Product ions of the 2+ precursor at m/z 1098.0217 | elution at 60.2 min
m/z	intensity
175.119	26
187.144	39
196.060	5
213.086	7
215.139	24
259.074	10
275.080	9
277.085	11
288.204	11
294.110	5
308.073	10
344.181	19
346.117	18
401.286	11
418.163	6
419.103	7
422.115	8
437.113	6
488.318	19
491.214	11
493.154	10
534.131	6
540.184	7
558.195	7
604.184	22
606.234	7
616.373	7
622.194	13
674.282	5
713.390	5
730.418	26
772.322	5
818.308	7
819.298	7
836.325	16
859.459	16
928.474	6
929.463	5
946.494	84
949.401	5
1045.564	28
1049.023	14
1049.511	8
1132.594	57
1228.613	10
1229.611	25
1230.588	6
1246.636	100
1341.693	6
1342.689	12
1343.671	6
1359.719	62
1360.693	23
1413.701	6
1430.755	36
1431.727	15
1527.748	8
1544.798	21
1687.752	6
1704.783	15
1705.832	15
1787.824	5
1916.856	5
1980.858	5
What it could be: {"TIEM[Oxidation]C[Carbamidomethyl]NALNSVSENQSLLR": "99%"}
Precursor mass error: -3.2 ppm; Organism: Homo sapiens; Precursor neutral mass: 2194.029 Da
Interpreted peaks:
175.119	26	y1
187.144	39	a2
196.060	5	unassigned
213.086	7	unassigned
215.139	24	b2
259.074	10	internal EM[Oxidation]-H2O
275.080	9	internal C[Carbamidomethyl]N
277.085	11	internal EM[Oxidation]
288.204	11	y2
294.110	5	unassigned
308.073	10	internal M[Oxidation]C[Carbamidomethyl]
344.181	19	b3
346.117	18	internal C[Carbamidomethyl]NA
401.286	11	y3
418.163	6	unassigned
419.103	7	internal EM[Oxidation]C[Carbamidomethyl]-H2O
422.115	8	internal M[Oxidation]C[Carbamidomethyl]N
437.113	6	internal EM[Oxidation]C[Carbamidomethyl]
488.318	19	y4
491.214	11	b4
493.154	10	internal M[Oxidation]C[Carbamidomethyl]NA
534.131	6	unassigned
540.184	7	unassigned
558.195	7	unassigned
604.184	22	unassigned
606.234	7	unassigned
616.373	7	y5
622.194	13	unassigned
674.282	5	unassigned
713.390	5	y6-NH3
730.418	26	y6
772.322	5	b7-CH4SO
818.308	7	b7-H2O
819.298	7	b7-NH3
836.325	16	b7
859.459	16	y7
928.474	6	y8-H2O
929.463	5	y8-NH3
946.494	84	y8
949.401	5	b8
1045.564	28	y9
1049.023	14	unassigned
1049.511	8	unassigned
1132.594	57	y10
1228.613	10	unassigned
1229.611	25	y11-NH3
1230.588	6	unassigned
1246.636	100	y11
1341.693	6	unassigned
1342.689	12	y12-NH3
1343.671	6	unassigned
1359.719	62	y12
1360.693	23	unassigned
1413.701	6	unassigned
1430.755	36	y13
1431.727	15	unassigned
1527.748	8	unassigned
1544.798	21	y14
1687.752	6	unassigned
1704.783	15	unassigned
1705.832	15	unassigned
1787.824	5	unassigned
1916.856	5	unassigned
1980.858	5	unassigned

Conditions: The biological material was derived from Homo sapiens. The sample: clinical group: histologically normal; time: adult; material: B cells; extract: basic reversed-phase peptide fractionation; method: basic reversed-phase fractionation, LTQ Orbitrap Elite; fraction: 16. Fragmentation method: HCD.